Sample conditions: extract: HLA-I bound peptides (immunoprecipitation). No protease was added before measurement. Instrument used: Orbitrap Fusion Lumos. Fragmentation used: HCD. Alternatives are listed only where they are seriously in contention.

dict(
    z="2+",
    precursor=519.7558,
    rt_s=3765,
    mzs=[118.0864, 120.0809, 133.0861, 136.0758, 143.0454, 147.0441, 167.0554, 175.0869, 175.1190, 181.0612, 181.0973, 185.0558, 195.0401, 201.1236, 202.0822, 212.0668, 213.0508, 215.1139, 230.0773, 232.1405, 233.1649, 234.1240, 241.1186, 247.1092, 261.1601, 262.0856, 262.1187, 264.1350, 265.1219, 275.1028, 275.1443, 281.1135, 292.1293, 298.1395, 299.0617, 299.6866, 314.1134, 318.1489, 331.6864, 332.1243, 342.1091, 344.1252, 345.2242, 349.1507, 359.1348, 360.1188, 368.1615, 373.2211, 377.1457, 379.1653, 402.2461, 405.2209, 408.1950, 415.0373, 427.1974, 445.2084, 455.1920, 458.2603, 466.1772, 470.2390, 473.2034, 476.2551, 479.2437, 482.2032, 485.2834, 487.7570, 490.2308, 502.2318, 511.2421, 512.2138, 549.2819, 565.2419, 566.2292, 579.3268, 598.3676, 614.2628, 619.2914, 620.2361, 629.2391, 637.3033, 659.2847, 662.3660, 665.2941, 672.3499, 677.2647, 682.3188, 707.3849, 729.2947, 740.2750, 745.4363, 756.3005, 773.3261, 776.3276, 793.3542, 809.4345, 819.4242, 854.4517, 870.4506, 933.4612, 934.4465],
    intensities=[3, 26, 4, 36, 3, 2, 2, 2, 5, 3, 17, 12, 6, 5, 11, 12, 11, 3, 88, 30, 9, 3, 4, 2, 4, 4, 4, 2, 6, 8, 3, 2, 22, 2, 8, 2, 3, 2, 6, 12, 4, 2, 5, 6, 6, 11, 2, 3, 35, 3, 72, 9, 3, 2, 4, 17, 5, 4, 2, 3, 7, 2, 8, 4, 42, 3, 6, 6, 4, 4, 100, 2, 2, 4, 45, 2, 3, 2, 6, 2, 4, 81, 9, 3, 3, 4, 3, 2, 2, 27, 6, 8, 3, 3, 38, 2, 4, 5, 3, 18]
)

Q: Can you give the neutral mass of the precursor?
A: The m/z less the proton mass (1.00728), all multiplied by 2, is 1037.497 Da.

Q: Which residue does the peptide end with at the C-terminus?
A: Arginine, R.

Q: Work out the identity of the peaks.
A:
  175.1190 y1
  232.1405 y2
  345.2242 y3
  402.2461 y4
  549.2819 y5
  275.1443 y5²⁺
  662.3660 y6
  331.6864 y6²⁺
  809.4345 y7
  405.2209 y7²⁺
  230.0773 b2
  377.1457 b3
  490.2308 b4
  215.1139 y2-NH3
  485.2834 y5-CH4SO
  598.3676 y6-CH4SO
  299.6866 y6-CH4SO²⁺
  745.4363 y7-CH4SO
  373.2211 y7-CH4SO²⁺
  212.0668 b2-H2O
  213.0508 b2-NH3
  359.1348 b3-H2O
  360.1188 b3-NH3
  473.2034 b4-NH3
  620.2361 b5-NH3
  677.2647 b6-NH3
  202.0822 a2
  349.1507 a3
  487.7570 prec-CH4SO²⁺
  511.2421 prec-NH3²⁺
  233.1649 internal FL-CO
  234.1240 internal NF-CO
  261.1601 internal FL
  262.1187 internal NF
  318.1489 internal LM[Oxidation]G
  408.1950 internal FLM[Oxidation]
  120.0809 F immonium

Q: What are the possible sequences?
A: DNFLM[Oxidation]GIGR
Match confidence: 0.99
Also possible: none

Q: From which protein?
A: Casein kinase I isoform alpha (CSNK1A1, P48729), residues 140 to 148.